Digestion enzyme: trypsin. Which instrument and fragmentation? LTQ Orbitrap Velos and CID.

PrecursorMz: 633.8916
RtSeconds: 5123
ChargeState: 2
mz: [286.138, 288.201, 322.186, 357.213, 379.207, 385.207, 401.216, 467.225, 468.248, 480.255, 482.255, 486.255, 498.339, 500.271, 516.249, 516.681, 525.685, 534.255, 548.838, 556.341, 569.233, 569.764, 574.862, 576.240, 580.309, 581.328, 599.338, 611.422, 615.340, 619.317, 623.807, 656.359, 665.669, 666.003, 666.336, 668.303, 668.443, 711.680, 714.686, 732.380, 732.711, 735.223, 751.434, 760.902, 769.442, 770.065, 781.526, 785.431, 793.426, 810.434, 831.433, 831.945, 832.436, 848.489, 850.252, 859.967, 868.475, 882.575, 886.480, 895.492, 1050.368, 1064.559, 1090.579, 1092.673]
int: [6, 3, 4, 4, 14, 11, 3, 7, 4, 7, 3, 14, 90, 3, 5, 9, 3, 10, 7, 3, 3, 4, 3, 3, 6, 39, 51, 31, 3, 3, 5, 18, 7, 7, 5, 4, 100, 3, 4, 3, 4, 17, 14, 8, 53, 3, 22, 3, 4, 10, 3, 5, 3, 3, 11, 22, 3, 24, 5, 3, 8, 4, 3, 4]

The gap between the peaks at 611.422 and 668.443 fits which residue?
A difference of 57.021 is observed; it matches glycine (G), residue mass 57.021.

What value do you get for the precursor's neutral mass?
It is 1265.769 Da, since (m/z − 1.00728) × 2 gives that value.

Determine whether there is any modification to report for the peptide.
Yes, deamidation on N3.

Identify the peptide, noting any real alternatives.
AVN[+0.9840]VTIGLPILR
Certainty: 98%

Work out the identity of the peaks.
286.14 -> b3 | 288.20 -> y2 | 357.21 -> a4 | 385.21 -> b4 | 468.25 -> b5-H2O | 486.26 -> b5 | 498.34 -> y4 | 548.84 -> y10++ | 581.33 -> b6-H2O | 599.34 -> b6 | 611.42 -> y5 | 656.36 -> b7 | 668.44 -> y6 | 751.43 -> b8-H2O | 769.44 -> b8 | 781.53 -> y7 | 848.49 -> b9-H2O | 882.58 -> y8

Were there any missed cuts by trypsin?
None were missed.

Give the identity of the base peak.
Ion y6 is the peak at m/z 668.443: the last 6 residues (GLPILR), charge 1+.

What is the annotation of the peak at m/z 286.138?
m/z 286.138, ion b3, the first 3 residues (AVN), charge 1+.

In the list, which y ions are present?
y2, y4, y5, y6, y7, y8 and y10.